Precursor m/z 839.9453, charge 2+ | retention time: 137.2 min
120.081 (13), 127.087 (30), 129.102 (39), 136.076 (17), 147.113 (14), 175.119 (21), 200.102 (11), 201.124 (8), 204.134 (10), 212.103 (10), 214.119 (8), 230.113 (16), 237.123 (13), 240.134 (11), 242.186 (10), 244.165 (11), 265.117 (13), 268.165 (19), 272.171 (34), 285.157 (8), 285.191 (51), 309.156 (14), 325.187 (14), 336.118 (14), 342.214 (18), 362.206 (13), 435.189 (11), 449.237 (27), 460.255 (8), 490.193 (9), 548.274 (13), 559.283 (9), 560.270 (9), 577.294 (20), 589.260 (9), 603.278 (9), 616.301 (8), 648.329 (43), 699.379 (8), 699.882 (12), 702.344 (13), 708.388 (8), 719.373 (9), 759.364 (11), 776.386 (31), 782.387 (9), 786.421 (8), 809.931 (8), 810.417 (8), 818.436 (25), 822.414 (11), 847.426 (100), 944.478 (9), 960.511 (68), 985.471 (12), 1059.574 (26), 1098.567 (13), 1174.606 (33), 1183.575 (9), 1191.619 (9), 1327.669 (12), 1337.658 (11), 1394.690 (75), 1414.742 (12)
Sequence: (+43.01)-IKGYDVIAQAQSGTGK - very likely
Chemical formula: C72H119N21O25; Monoisotopic mass: 1677.8686 Da; Matched intensity: 62%
Interpreted peaks: {"129.102": "a1", "136.076": "immonium Y", "147.113": "y1", "200.102": "internal-AQ", "204.134": "y2", "268.165": "b2-NH3", "285.191": "b2", "325.187": "b3-NH3", "336.118": "internal-GYD", "342.214": "b3", "362.206": "y4", "435.189": "internal-GYDV", "449.237": "y5", "559.283": "y6-H2O", "560.270": "y6-NH3", "577.294": "y6", "603.278": "b5-NH3", "648.329": "y7", "702.344": "b6-NH3", "719.373": "b6", "759.364": "y8-NH3", "776.386": "y8", "847.426": "y9", "960.511": "y10", "1059.574": "y11", "1174.606": "y12", "1337.658": "y13", "1394.690": "y14"}

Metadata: The analysed material came from Homo sapiens. Allele-specific transcription factor binding at colorectal cancer risk SNPs was mapped by DNA pulldown of nuclear extracts from colorectal cancer cell lines with reference or alternate allele oligonucleotides, followed by quantitative proteomics. The design compares the two alleles of each SNP, with rs1800734 studied in most depth across three cell lines. Sample details: strain: LoVo. Fragmented by HCD.